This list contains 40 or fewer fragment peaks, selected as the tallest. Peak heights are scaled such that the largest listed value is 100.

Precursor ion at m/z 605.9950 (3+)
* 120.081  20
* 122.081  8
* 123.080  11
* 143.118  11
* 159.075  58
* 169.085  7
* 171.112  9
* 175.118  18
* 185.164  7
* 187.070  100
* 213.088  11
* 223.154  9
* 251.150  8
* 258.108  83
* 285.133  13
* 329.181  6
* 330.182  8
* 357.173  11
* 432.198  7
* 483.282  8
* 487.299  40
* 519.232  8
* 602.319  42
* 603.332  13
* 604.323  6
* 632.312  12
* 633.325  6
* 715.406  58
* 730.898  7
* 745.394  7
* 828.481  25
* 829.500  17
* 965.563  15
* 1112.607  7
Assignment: DAAVLSFFHILN[+0.9840]GAALR [0.99]
Modifications: deamidation on N12
Error: -2.6 ppm
Backbone bonds with an ion: 10 of 16
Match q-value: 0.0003
Species: Rattus norvegicus
Measured neutral mass: 1814.963 Da
Residues whose order the peaks leave open: D1-A2, L5-F7, G13-L16
Ions assigned: 187.070 b2 | 258.108 b3 | 715.406 y7 | 159.075 a2 | 602.319 y6 | 487.299 y5 | 828.481 y8 | 120.081 F immonium | 175.118 y1 | 965.563 y9 | 285.133 int FH | 357.173 b4 | 143.118 int AV-CO | 171.112 int AV | 223.154 int HI-CO | 251.150 int HI | 519.232 int SFFH | 483.282 y9++ | 1112.607 y10 | 432.198 int FFH | 329.181 a4

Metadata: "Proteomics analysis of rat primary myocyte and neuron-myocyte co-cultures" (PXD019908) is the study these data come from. The sample is from Rattus norvegicus. Enzyme: trypsin. The measurements were made on Q Exactive.